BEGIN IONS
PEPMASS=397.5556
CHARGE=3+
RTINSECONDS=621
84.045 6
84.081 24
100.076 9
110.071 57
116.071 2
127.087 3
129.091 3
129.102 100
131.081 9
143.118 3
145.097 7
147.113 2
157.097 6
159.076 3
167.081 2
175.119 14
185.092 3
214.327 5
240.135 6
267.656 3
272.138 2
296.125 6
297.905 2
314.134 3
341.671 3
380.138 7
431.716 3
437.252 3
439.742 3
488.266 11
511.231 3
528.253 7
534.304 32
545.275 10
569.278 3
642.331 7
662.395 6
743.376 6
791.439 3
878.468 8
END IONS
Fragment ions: y1 +R at 175.119 | y3 +VY at 437.252 | y4 +P at 534.304 | y4^2 at 267.656 | y5 +K at 662.395 | y6 +E at 791.439 | y7 +S at 878.468 | y7^2 at 439.742 | y8^2 +P at 488.266 | b3^2 +SKP at 157.097 | internal PSE-H2O at 296.125 | internal PSE at 314.134 | immonium E-H2O at 84.045 | immonium K-NH3 at 84.081
Assignment: SKPSEKPVYR
Conf.: confident
Other possibilities: none
Chemical formula: C53H87N15O16 | Theoretical neutral mass: 1189.6455 Da | Error: -0.5 ppm | Share of listed intensity explained: 32% | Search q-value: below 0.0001 | Taxon: Dreissena polymorpha | Residues whose order the peaks leave open: S1-K2, V8-Y9

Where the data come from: The sample comes from Dreissena polymorpha. The digestion used trypsin. Measurements were performed with Q Exactive as the instrument.